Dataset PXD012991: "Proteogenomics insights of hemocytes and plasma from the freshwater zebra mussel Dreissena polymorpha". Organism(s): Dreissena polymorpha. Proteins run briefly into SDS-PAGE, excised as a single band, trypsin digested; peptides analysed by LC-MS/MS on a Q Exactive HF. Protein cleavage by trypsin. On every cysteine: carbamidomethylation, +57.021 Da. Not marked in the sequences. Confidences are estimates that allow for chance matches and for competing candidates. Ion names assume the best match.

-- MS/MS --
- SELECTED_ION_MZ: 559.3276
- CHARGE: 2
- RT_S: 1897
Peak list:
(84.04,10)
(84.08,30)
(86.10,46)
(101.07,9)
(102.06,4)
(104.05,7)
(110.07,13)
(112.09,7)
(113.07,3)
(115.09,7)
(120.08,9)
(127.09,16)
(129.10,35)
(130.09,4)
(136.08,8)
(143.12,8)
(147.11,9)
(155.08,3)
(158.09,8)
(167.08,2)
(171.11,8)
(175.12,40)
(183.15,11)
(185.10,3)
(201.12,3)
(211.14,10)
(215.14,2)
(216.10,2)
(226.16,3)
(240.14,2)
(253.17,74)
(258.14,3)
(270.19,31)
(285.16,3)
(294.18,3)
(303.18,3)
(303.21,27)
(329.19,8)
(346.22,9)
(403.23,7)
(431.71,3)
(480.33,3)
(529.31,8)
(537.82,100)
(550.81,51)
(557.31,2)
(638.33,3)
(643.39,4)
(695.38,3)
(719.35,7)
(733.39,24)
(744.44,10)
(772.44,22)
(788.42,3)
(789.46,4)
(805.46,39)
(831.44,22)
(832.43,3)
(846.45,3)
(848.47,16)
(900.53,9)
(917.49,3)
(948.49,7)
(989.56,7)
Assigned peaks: 175.12 is y1 +R; 346.22 is y2 +K[+43.0058]; 638.33 is y4 +YE; 848.47 is y6 +PL; 270.19 is b2 +LR; 480.33 is b4 +PL; 643.39 is b5 +Y; 772.44 is b6 +E; 158.09 is y1-NH3; 329.19 is y2-NH3; 733.39 is y5-H2O; 831.44 is y6-NH3; 253.17 is b2-NH3; 744.44 is a6; 550.81 is precursor-NH3++; 183.15 is PL-CO internal; 211.14 is PL internal; 84.04 is E-H2O immonium; 86.10 is L/I immonium; 102.06 is E immonium; 112.09 is R-NH3 immonium; 136.08 is Y immonium
Possible sequences:
#1 LRPLYEK[+43.0058]R (90%)
Mods: carbamylation on K7 | Chemical formula: C50H84N16O13 | Calculated monoisotopic mass: 1116.6404 Da | Explained intensity: 50% | Bonds covered: 5 of 7 | From protein: 40S ribosomal protein S6 (DPMN_110450, A0A9D4KD07) | Protein positions: 24-31 | Observed mass: 1116.641 Da | Residues the ladder does not order: L1-R2, P3-L4